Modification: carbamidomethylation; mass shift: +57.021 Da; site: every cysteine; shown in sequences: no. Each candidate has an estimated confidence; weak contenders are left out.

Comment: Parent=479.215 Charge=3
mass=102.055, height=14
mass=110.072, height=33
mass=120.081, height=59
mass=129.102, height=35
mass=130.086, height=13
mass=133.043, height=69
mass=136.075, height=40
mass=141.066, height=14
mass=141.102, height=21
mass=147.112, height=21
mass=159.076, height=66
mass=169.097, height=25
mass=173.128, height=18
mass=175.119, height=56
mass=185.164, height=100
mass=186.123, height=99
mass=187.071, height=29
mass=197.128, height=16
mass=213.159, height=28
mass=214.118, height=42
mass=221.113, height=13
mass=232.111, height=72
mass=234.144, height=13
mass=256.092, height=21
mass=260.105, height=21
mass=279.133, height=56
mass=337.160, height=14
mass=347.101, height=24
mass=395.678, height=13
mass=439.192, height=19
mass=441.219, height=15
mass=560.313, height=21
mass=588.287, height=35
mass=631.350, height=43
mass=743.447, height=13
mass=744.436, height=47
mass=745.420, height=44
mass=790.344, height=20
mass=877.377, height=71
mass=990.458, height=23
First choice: DACVISSDFHER
Certainty: confident, 99%
Molecular formula: C59H90N18O22S
Theoretical neutral mass: 1434.6198 Da
Cleavages seen: 8 of 11
Taxon: Homo sapiens
Assignments:
y1 175.119
y3 441.219
y3++ 221.113
y4 588.287
y6 790.344
y6++ 395.678
y7 877.377
y7++ 439.192
y8 990.458
b2 187.071
b3 347.101
a2 159.076
E immonium 102.055
H immonium 110.072
F immonium 120.081
C(cam) immonium 133.043

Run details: Taxon: Homo sapiens. Conditions of this sample: strain: VM-CUB-1; material: cultured cells; genotype: HDAC5 overexpression (lentiviral); health: urothelial carcinoma; medium: DMEM GlutaMAX with 10% fetal calf serum. Digestion: trypsin. Fragmentation by HCD; spectra measured on Q Exactive.